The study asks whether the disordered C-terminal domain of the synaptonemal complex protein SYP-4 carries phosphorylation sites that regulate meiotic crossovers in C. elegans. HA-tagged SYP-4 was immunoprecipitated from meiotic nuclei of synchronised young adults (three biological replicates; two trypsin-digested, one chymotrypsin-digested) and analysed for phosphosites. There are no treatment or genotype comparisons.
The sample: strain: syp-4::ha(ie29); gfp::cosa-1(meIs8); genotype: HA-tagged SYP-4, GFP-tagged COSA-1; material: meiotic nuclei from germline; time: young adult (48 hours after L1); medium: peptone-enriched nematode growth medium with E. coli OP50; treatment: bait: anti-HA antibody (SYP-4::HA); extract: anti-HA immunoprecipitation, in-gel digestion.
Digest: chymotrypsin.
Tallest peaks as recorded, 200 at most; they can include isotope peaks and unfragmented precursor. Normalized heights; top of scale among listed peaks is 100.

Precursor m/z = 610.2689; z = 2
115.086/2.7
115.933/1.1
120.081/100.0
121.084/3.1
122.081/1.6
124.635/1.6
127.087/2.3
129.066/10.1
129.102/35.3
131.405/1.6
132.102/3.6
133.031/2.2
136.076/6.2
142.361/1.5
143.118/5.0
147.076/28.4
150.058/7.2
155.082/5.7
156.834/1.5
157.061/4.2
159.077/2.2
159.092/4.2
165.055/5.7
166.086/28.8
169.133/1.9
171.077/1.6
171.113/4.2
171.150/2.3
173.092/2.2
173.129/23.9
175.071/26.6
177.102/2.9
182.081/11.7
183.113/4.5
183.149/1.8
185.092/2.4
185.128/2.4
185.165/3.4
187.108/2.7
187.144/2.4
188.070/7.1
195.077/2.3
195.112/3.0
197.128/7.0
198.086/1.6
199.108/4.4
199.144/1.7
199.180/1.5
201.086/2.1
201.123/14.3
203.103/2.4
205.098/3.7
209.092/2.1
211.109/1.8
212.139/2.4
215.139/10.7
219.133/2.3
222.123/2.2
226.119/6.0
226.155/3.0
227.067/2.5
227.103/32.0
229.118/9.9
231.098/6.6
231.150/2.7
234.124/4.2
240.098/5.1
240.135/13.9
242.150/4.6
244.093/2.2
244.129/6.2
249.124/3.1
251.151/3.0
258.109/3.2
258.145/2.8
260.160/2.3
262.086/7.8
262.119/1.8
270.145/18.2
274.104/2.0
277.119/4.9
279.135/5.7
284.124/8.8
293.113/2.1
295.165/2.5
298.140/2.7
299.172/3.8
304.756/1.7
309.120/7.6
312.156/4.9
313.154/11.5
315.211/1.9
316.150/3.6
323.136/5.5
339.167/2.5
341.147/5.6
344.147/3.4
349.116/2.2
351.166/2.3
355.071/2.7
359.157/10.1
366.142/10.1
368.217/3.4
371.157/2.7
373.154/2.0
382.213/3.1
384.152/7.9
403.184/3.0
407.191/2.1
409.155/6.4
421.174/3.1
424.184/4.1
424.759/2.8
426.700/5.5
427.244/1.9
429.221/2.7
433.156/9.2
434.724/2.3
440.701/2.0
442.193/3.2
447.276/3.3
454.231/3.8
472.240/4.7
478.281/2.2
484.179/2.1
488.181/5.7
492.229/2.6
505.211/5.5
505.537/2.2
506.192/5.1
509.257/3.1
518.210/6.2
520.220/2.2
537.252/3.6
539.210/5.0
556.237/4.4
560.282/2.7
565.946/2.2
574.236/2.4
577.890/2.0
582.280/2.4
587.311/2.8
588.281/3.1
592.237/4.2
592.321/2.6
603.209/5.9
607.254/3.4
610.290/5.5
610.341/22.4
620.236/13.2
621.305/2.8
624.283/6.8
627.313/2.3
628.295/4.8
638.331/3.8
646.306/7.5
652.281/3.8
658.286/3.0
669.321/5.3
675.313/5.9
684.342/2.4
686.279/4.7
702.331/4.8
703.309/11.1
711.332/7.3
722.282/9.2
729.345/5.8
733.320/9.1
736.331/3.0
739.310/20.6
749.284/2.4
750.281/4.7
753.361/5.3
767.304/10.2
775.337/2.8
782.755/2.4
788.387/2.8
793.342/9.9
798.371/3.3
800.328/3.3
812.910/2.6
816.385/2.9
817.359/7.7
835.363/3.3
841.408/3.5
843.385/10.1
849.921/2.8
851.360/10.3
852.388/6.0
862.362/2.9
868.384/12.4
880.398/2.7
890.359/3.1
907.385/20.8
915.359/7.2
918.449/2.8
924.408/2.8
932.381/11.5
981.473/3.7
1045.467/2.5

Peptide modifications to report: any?
Yes, this peptide carries oxidation on M7.

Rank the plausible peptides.
SSIDDKM[Oxidation]NFF
Conf.: 99%
Competing matches: none in contention

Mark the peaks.
y1 at 166.086 | y2 at 313.154 | y4 at 574.236 | y5 at 702.331 | y6 at 817.359 | y7 at 932.381 | y8 at 1045.467 | b2 at 175.071 | b4 at 403.184 | b5 at 518.210 | b6 at 646.306 | b7 at 793.342 | b8 at 907.385 | y5-CH4SO at 638.331 | y6-CH4SO at 753.361 | y6-NH3 at 800.328 | y7-CH4SO at 868.384 | y7-NH3 at 915.359 | y8-CH4SO at 981.473 | b2-H2O at 157.061 | b3-H2O at 270.145 | b6-H2O at 628.295 | b7-CH4SO at 729.345 | b7-H2O at 775.337 | b8-CH4SO at 843.385 | b8-NH3 at 890.359 | a2 at 147.076 | a3 at 260.160 | internal SID-H2O at 298.140 | internal SID at 316.150 | internal IDD at 344.147 | internal DDK at 359.157 | internal M[Oxidation]NF at 409.155 | internal IDDK at 472.240 | internal DKM[Oxidation]N at 505.211 | internal DDKM[Oxidation] at 506.192 | internal KM[Oxidation]NF at 537.252 | imm(F) at 120.081 | imm(F) iso1 at 121.084